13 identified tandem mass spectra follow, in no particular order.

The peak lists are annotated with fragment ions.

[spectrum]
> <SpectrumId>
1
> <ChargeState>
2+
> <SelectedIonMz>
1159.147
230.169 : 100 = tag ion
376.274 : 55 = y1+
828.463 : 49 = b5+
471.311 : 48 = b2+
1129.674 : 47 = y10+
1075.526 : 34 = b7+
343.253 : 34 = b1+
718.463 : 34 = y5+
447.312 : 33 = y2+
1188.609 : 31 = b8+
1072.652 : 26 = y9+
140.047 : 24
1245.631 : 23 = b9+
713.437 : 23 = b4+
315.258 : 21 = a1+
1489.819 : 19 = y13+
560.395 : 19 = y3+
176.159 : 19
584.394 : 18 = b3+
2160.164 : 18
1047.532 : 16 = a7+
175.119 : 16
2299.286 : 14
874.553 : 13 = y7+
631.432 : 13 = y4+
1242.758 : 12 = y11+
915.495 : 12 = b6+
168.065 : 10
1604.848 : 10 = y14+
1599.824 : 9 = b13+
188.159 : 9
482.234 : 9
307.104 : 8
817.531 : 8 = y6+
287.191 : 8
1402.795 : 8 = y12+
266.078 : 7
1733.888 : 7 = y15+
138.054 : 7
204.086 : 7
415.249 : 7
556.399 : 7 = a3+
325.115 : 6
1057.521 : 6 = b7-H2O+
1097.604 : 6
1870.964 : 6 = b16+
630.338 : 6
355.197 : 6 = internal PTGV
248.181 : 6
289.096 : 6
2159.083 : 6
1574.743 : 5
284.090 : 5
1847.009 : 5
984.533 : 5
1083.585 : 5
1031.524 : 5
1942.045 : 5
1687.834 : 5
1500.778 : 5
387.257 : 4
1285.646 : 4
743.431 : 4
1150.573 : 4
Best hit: [+229.1629]-IQIEDSC[+57.0215]IGPTGVSALAK[+229.1629] 99%
Mods: a TMT 6/10/11-plex tag on the N-terminus, carbamidomethylation on C7 and a TMT 6/10/11-plex tag on K18
Elemental formula: C95[13C]8H175N23[15N]2O32S
Calculated mass: 2316.2765 Da
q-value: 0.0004
Observed mass: 2316.279 Da
Order taken from the database: P10-T11

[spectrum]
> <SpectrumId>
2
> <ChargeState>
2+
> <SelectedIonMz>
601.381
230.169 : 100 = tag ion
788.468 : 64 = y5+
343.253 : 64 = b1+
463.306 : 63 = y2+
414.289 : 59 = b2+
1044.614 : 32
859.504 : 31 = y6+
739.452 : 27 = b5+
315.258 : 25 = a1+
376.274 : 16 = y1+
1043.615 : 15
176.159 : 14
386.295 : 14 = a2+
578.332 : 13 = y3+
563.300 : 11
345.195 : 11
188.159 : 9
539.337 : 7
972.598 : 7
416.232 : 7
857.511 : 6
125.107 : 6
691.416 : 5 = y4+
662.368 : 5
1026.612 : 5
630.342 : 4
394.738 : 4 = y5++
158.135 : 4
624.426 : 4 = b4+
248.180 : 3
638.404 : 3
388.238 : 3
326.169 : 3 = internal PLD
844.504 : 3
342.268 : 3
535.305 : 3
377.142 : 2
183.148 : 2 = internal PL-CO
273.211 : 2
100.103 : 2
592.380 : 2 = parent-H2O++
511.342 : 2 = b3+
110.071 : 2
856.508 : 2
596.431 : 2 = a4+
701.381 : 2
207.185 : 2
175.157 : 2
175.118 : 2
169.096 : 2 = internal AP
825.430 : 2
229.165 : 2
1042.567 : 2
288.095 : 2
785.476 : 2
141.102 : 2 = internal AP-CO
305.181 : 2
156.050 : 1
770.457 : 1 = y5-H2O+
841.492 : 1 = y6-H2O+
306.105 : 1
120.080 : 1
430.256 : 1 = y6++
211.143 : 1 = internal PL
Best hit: [+229.1629]-LAPLDSK[+229.1629] 99%
Mods: a TMT 6/10/11-plex tag on the N-terminus and a TMT 6/10/11-plex tag on K7
Elemental formula: C49[13C]8H98N10[15N]2O15
Calculated mass: 1200.7484 Da
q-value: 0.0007
Observed mass: 1200.747 Da
Order taken from the database: none

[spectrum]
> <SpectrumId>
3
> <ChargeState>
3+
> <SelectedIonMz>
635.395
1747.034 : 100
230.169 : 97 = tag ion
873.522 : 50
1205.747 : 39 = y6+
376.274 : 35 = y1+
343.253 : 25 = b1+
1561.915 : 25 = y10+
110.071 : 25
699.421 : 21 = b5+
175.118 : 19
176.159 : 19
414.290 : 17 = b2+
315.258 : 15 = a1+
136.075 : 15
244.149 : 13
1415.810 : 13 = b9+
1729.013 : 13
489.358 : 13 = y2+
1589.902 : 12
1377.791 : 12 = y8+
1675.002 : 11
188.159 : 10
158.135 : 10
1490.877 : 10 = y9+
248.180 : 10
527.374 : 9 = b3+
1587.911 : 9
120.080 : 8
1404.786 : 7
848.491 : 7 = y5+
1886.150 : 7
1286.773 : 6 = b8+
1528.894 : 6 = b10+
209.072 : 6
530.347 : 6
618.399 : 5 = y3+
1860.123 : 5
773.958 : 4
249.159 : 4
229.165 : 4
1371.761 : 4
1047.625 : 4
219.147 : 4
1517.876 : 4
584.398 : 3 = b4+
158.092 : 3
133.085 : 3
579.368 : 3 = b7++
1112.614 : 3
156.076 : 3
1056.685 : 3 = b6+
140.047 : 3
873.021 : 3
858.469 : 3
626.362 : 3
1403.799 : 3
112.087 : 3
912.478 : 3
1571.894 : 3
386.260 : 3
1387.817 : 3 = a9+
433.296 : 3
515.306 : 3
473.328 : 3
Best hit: [+229.1629]-IAIGDK[+229.1629]TEEIK[+229.1629] 99%
Mods: a TMT 6/10/11-plex tag on the N-terminus, a TMT 6/10/11-plex tag on K6 and a TMT 6/10/11-plex tag on K11
Elemental formula: C77[13C]12H153N16[15N]3O25
Calculated mass: 1903.1599 Da
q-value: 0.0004
Observed mass: 1903.163 Da
Order taken from the database: none

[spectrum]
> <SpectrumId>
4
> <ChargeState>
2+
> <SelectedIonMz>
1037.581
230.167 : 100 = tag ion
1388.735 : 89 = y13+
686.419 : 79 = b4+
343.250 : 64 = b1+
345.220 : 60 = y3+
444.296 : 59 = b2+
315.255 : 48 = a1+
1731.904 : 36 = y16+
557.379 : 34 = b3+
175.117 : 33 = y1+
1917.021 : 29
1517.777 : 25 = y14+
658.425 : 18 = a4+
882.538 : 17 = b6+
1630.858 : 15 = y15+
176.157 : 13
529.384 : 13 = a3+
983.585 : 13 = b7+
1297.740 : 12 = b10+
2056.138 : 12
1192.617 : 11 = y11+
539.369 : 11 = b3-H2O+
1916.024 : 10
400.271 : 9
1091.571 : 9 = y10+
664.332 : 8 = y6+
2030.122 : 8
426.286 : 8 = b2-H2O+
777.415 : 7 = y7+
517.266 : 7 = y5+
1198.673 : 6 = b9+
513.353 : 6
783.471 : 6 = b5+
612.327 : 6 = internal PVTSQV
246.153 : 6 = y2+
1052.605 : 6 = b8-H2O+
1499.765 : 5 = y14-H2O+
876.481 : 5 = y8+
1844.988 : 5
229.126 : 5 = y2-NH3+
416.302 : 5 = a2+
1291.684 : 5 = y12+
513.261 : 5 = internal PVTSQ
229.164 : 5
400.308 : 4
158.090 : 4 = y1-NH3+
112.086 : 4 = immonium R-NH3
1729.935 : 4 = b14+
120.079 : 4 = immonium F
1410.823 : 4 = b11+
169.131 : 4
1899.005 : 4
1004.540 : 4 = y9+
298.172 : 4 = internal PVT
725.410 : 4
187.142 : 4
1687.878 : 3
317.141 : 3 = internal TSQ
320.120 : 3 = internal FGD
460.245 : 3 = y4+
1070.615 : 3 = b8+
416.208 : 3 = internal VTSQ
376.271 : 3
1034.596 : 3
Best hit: [+229.1629]-ITIEPVTSQVIFGDVAR 99%
Mods: a TMT 6/10/11-plex tag on the N-terminus
Elemental formula: C91[13C]4H157N22[15N]O28
Calculated mass: 2073.1673 Da
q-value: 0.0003
Observed mass: 2073.147 Da
Order taken from the database: none

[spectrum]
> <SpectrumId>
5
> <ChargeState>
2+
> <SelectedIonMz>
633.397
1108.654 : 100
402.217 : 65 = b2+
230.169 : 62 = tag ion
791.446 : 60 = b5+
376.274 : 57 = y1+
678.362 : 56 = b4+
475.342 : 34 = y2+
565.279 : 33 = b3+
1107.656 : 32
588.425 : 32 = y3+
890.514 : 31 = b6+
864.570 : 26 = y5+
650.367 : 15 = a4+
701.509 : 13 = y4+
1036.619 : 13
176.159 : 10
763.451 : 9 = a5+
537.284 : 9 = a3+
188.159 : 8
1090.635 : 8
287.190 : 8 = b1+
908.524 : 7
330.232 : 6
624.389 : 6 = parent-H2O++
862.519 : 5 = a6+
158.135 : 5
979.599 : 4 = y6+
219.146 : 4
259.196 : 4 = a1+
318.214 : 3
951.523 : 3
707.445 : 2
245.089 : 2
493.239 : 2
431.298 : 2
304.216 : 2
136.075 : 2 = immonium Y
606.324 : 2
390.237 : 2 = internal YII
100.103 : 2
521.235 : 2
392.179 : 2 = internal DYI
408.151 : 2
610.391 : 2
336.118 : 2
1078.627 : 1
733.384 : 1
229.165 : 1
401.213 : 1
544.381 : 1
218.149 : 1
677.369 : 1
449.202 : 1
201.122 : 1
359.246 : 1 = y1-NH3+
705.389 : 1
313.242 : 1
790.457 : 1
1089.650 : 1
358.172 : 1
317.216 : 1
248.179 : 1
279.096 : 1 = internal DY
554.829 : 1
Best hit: [+229.1629]-GDYIIVK[+229.1629] 99%
Mods: a TMT 6/10/11-plex tag on the N-terminus and a TMT 6/10/11-plex tag on K7
Elemental formula: C54[13C]8H102N10[15N]2O15
Calculated mass: 1264.7797 Da
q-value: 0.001
Observed mass: 1264.779 Da
Order taken from the database: none

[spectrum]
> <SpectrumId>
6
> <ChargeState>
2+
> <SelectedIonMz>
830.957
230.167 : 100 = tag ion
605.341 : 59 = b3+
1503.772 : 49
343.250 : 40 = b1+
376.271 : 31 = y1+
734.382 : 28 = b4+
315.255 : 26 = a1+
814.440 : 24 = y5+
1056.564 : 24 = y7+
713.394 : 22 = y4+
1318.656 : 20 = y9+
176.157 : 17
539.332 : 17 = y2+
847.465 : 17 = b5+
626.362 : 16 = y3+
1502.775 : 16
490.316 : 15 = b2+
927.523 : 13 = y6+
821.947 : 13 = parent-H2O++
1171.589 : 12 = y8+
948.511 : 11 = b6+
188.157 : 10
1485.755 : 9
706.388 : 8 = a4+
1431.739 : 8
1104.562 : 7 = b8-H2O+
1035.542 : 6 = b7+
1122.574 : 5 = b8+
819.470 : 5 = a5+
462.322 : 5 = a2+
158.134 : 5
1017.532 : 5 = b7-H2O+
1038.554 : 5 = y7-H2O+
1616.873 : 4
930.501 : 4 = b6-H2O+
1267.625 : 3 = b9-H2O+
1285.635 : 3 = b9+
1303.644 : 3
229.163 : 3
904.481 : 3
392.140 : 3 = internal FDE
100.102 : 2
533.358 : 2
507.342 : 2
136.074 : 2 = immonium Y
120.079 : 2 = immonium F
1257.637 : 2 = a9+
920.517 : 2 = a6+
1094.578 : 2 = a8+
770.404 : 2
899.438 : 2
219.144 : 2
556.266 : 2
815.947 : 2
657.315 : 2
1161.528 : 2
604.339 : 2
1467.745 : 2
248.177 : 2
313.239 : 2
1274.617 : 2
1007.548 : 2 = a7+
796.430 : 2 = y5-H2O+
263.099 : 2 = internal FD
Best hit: [+229.1629]-LFDELTSSYK[+229.1629] 99%
Mods: a TMT 6/10/11-plex tag on the N-terminus and a TMT 6/10/11-plex tag on K10
Elemental formula: C71[13C]8H123N13[15N]2O23
Calculated mass: 1659.9125 Da
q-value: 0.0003
Observed mass: 1659.899 Da
Order taken from the database: none

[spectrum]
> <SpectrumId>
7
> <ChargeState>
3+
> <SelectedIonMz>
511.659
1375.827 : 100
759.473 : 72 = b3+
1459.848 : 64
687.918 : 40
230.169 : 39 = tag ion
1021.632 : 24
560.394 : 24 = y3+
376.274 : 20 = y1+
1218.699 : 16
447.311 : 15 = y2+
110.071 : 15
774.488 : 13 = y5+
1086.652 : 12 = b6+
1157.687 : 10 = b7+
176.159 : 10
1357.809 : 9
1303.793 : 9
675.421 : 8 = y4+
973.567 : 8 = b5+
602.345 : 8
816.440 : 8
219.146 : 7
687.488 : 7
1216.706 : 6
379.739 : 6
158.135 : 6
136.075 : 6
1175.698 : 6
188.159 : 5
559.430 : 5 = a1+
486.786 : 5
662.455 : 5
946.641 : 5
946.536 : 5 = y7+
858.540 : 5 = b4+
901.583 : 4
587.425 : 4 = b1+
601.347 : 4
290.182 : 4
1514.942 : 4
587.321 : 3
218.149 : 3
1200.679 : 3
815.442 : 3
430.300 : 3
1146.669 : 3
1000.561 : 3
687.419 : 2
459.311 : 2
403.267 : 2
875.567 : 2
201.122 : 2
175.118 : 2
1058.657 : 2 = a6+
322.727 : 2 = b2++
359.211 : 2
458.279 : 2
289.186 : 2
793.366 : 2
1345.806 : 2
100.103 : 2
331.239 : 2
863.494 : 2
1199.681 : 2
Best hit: [+229.1629]-K[+229.1629]GDVDLAK[+229.1629] 99%
Mods: a TMT 6/10/11-plex tag on the N-terminus, a TMT 6/10/11-plex tag on K1 and a TMT 6/10/11-plex tag on K8
Elemental formula: C60[13C]12H124N13[15N]3O19
Calculated mass: 1531.9542 Da
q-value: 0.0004
Observed mass: 1531.955 Da
Order taken from the database: none

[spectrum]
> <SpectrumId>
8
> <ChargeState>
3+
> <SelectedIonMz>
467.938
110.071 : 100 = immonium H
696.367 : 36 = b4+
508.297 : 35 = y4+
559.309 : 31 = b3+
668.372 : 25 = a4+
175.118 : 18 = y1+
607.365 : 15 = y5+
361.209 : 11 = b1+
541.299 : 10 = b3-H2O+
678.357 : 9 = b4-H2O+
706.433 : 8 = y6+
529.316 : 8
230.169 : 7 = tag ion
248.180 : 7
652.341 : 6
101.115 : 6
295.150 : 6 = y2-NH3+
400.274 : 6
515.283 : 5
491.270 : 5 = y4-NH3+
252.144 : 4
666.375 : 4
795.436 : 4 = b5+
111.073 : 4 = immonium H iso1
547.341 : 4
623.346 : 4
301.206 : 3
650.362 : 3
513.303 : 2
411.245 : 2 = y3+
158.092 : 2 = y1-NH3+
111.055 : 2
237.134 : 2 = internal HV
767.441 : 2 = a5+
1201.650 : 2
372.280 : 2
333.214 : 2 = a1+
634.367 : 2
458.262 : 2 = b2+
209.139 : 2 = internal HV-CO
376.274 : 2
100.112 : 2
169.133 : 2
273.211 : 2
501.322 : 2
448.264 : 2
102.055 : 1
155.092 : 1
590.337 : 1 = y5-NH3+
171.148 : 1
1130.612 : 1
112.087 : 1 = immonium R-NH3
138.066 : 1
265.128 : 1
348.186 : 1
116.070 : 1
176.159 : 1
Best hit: [+229.1629]-MPTHVVPVHR 99%
Mods: a TMT 6/10/11-plex tag on the N-terminus
Elemental formula: C60[13C]4H105N18[15N]O14S
Calculated mass: 1400.7914 Da
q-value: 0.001
Observed mass: 1400.792 Da
Order taken from the database: V8-H9

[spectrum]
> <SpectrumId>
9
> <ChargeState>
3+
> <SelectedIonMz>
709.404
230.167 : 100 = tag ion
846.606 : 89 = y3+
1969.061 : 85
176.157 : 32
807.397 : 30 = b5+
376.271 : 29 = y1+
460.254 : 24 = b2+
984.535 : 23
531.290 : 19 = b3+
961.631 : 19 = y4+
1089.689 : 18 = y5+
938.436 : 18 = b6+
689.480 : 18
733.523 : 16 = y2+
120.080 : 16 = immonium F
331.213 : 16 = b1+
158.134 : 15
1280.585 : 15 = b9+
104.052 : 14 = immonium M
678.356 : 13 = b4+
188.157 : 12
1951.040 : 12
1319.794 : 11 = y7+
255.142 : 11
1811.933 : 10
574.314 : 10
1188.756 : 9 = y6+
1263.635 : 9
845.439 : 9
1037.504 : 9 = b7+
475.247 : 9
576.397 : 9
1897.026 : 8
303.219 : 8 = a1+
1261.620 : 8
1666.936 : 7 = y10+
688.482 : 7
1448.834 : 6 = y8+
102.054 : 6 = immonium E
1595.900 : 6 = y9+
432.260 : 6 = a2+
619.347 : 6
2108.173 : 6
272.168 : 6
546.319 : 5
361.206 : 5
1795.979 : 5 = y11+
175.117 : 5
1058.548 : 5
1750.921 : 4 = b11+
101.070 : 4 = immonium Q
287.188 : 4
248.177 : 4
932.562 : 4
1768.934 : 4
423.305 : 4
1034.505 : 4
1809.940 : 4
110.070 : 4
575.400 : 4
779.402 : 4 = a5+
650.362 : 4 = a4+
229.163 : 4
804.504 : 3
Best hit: [+229.1629]-TEAFEMVQDIK[+229.1629]K[+229.1629] 99%
Mods: a TMT 6/10/11-plex tag on the N-terminus, a TMT 6/10/11-plex tag on K11 and a TMT 6/10/11-plex tag on K12
Elemental formula: C87[13C]12H163N18[15N]3O27S
Calculated mass: 2125.2062 Da
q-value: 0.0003
Observed mass: 2125.190 Da
Order taken from the database: none

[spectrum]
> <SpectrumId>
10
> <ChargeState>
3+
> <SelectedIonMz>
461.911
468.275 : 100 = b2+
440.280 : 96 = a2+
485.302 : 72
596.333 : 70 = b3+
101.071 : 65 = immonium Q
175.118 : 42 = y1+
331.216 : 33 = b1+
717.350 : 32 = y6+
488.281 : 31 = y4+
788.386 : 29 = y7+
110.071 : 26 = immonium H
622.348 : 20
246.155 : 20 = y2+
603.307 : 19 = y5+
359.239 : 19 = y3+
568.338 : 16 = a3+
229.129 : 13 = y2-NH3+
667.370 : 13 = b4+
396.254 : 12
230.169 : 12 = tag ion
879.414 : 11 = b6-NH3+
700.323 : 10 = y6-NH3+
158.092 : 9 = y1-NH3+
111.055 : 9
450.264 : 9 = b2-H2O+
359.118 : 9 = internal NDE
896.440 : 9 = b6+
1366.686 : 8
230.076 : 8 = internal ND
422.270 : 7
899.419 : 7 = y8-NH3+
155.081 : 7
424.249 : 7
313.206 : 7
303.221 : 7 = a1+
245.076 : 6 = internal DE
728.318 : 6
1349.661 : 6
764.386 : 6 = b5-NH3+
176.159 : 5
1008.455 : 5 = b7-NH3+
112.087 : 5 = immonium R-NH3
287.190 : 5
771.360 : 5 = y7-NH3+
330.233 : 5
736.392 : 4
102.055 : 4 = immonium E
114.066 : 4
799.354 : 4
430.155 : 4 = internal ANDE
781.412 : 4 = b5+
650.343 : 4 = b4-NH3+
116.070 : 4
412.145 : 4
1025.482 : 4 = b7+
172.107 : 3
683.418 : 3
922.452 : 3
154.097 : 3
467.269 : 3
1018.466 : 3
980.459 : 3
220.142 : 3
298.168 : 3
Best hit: [+229.1629]-THQANDEIAR 99%
Mods: a TMT 6/10/11-plex tag on the N-terminus
Elemental formula: C54[13C]4H95N18[15N]O20
Calculated mass: 1382.7105 Da
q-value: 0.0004
Observed mass: 1382.711 Da
Order taken from the database: none

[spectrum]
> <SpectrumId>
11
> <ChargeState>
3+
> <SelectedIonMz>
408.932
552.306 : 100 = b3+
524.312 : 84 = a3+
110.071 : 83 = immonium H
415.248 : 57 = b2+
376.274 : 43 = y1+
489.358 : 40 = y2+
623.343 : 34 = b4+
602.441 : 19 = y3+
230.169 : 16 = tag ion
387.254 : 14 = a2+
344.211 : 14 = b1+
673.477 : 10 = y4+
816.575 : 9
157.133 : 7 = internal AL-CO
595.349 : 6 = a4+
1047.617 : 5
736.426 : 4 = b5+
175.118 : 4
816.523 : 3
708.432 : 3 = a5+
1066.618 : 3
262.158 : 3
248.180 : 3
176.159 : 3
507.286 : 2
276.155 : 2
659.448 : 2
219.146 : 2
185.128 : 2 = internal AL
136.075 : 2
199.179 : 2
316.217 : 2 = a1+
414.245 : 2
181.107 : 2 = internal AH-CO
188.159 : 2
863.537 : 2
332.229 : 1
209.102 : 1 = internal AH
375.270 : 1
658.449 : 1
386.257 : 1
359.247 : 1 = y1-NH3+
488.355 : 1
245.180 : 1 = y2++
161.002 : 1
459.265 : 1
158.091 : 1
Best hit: [+229.1629]-NAHALIK[+229.1629] 99%
Mods: a TMT 6/10/11-plex tag on the N-terminus and a TMT 6/10/11-plex tag on K7
Elemental formula: C50[13C]8H99N13[15N]2O13
Calculated mass: 1223.7756 Da
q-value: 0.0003
Observed mass: 1223.774 Da
Order taken from the database: none

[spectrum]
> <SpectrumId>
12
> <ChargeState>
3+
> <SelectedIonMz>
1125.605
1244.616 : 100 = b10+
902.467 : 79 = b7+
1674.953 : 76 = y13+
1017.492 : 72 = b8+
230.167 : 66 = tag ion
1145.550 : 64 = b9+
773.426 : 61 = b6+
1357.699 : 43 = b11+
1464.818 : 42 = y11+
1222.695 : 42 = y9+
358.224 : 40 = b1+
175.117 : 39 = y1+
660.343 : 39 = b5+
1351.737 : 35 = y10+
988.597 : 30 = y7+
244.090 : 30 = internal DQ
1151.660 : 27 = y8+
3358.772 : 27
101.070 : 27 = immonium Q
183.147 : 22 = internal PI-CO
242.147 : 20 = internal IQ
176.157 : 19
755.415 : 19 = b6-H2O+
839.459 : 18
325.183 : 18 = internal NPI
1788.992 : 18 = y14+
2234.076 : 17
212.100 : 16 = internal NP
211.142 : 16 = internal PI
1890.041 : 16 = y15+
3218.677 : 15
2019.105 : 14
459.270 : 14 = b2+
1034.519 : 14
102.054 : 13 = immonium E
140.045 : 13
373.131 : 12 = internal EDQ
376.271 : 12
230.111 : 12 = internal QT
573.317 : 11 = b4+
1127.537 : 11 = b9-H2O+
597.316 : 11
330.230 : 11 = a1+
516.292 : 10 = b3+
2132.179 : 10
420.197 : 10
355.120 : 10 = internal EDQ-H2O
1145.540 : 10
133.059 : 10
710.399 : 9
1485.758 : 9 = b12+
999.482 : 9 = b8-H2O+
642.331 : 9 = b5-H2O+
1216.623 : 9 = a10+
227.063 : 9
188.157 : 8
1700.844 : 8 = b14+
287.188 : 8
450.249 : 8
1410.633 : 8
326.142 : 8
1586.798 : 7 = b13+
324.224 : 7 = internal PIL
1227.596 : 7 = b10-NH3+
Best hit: [+229.1629]-QTGGSLEDQVIQTNPILEAYGNAK[+229.1629]TIR 99%
Mods: a TMT 6/10/11-plex tag on the N-terminus and a TMT 6/10/11-plex tag on K24
Elemental formula: C141[13C]8H246N38[15N]2O48
Calculated mass: 3373.8247 Da
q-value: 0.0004
Observed mass: 3373.793 Da
Order taken from the database: P15-I16, G21-I26

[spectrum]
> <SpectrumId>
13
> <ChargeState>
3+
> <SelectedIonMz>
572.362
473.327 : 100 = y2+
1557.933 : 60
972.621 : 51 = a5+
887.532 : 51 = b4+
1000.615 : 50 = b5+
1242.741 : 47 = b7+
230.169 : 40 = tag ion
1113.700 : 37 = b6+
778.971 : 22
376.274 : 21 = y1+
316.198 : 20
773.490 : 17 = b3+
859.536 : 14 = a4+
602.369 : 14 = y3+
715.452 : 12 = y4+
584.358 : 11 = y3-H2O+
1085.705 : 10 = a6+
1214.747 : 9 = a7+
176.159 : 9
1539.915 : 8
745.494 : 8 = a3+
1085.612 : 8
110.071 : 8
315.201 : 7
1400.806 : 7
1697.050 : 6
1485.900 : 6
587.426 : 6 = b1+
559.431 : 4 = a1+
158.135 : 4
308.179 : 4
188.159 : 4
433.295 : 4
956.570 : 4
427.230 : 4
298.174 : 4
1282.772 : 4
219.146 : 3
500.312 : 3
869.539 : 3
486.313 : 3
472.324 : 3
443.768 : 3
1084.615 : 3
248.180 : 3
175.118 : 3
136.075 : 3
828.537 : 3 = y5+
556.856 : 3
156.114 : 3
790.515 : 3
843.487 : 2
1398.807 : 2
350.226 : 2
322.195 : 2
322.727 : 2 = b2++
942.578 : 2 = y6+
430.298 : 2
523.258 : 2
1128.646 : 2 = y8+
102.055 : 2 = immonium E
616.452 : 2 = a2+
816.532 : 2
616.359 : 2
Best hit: [+229.1629]-K[+229.1629]GENLLEPK[+229.1629] 99%
Mods: a TMT 6/10/11-plex tag on the N-terminus, a TMT 6/10/11-plex tag on K1 and a TMT 6/10/11-plex tag on K9
Elemental formula: C69[13C]12H138N15[15N]3O21
Calculated mass: 1714.0598 Da
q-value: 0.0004
Observed mass: 1714.064 Da
Order taken from the database: none

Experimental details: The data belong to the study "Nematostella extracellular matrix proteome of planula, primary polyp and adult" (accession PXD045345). Origin (species): Nematostella vectensis. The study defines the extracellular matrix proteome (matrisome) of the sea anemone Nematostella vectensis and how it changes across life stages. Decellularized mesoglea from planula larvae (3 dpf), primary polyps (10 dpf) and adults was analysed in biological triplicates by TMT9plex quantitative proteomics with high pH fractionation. Peptides were produced with trypsin as the protease. Tandem mass spectra were obtained on Q Exactive.